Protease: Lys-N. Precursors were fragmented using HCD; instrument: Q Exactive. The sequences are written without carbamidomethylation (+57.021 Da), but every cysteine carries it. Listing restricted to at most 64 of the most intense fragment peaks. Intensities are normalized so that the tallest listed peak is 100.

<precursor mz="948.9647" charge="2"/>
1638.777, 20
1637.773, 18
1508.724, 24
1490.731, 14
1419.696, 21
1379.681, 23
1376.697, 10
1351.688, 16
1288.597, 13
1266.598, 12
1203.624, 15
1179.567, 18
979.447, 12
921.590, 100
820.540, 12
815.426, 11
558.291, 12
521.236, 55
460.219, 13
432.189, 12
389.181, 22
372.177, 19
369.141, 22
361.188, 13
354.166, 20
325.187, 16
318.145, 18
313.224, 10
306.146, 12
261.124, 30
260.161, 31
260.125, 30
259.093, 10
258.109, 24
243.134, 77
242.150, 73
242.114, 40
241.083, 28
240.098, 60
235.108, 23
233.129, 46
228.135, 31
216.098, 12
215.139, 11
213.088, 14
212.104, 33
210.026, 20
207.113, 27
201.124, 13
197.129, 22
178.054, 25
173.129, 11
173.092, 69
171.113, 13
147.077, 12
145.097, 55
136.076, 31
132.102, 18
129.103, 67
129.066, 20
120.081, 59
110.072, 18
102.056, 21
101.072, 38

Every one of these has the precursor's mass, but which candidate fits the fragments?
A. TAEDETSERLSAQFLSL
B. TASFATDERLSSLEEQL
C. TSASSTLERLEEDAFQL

Answer: B (TASFATDERLSSLEEQL).

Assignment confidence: 99%
Annotation:
| m/z | ion |
|---|---|
| 101.072 | imm. Q |
| 102.056 | imm. E |
| 120.081 | imm. F |
| 132.102 | y1 |
| 145.097 | a2 |
| 173.092 | b2 |
| 242.114 | b3-18 |
| 242.150 | y2-18 |
| 243.134 | y2-17 |
| 260.125 | b3 |
| 260.161 | y2 |
| 306.146 | int(ASF) |
| 372.177 | y3-17 |
| 389.181 | b4-18 |
| 460.219 | b5-18 |
| 979.447 | b9 |
| 1179.567 | b11 |
| 1203.624 | y10 |
| 1266.598 | b12 |
| 1351.688 | a13 |
| 1379.681 | b13 |
| 1419.696 | y12 |
| 1490.731 | y13 |
| 1508.724 | b14 |
| 1637.773 | b15 |
| 1638.777 | b15 isotope |